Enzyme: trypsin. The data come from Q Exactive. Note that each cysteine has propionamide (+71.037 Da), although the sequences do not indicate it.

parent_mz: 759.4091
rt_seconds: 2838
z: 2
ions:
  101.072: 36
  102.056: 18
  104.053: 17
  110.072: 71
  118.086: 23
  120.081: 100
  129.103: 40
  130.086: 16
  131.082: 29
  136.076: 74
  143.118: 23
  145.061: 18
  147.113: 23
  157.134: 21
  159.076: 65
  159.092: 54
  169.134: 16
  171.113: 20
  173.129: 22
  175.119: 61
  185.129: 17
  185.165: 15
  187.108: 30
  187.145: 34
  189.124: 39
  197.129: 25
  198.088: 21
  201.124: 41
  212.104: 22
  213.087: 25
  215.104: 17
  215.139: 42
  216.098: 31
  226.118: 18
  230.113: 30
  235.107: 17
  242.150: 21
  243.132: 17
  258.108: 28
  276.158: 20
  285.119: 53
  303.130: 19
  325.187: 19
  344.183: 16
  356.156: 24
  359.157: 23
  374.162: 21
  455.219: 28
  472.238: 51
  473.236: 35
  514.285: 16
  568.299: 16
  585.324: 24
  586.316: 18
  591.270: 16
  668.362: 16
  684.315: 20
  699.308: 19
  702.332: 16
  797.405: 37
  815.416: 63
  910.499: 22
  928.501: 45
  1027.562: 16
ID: ITQELTEIVSGASAV
Reliability: 99%
Modifications: none
Formula: C65H112N16O25
Precursor error: +3.4 ppm
Share of listed intensity explained: 42%
Bond coverage: 9 of 14
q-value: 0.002
Specificity: one end was not made by the enzyme
Residues whose order the peaks leave open: I1-T2, Q3-E4, T6-E7, S10-A12
Annotation: 118.086 (y1+ +V), 189.124 (y2+ +A), 276.158 (y3+ +S), 215.139 (b2+ +IT), 472.238 (b4+ +QE), 585.324 (b5+ +L), 815.416 (b7+ +TE), 928.501 (b8+ +I), 1027.562 (b9+ +V), 171.113 (y2-H2O+), 473.236 (y6-H2O+), 197.129 (b2-H2O+), 325.187 (b3-H2O+), 455.219 (b4-NH3+), 568.299 (b5-NH3+), 668.362 (b6-H2O+), 797.405 (b7-H2O+), 910.499 (b8-H2O+), 187.145 (a2+), 198.088 (internal SGA-H2O), 212.104 (internal ASA-H2O), 216.098 (internal SGA), 230.113 (internal ASA), 303.130 (internal SGAS), 344.183 (internal ELT), 359.157 (internal TQE), 101.072 (Imm-Q), 102.056 (Imm-E)